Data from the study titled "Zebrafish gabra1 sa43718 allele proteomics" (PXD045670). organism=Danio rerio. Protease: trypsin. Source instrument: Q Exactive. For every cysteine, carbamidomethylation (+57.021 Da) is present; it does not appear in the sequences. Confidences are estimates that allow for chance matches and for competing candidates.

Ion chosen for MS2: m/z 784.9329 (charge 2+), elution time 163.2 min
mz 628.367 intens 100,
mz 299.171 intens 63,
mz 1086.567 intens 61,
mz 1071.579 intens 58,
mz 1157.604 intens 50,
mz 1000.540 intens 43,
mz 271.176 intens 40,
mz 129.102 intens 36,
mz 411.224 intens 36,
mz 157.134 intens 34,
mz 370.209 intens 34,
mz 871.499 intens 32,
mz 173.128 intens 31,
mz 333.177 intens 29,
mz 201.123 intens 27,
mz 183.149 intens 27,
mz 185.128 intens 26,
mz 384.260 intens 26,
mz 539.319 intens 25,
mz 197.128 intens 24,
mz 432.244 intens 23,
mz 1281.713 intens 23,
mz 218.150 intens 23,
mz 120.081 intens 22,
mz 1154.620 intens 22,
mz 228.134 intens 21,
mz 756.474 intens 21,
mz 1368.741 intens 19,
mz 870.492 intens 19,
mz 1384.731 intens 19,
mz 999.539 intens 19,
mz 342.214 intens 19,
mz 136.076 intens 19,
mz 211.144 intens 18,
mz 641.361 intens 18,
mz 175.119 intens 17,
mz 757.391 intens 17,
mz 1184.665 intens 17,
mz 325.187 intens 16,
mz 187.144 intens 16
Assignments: 218.150 is y2 +KA; 333.177 is y3 +D; 432.244 is y4 +V; 628.367 is y6 +PV; 870.492 is y8 +LE; 999.539 is y9 +E; 1086.567 is y10 +S; 1157.604 is y11 +A; 1384.731 is y14 +GGL; 185.128 is b2 +IA; 299.171 is b4 +GG; 201.123 is y2-NH3; 157.134 is a2; 271.176 is a4; 197.128 is int(PV); 228.134 is int(GGL); 411.224 is int(PVVD); 539.319 is int(PVVDK)
Sequence: IAGGLASELEPVVDKA [secure, 99%]
Modifications: none
Error: +3.5 ppm
Matched intensity: 54%
Backbone bonds with an ion: 10 of 15
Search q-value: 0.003
Measured neutral mass: 1567.851 Da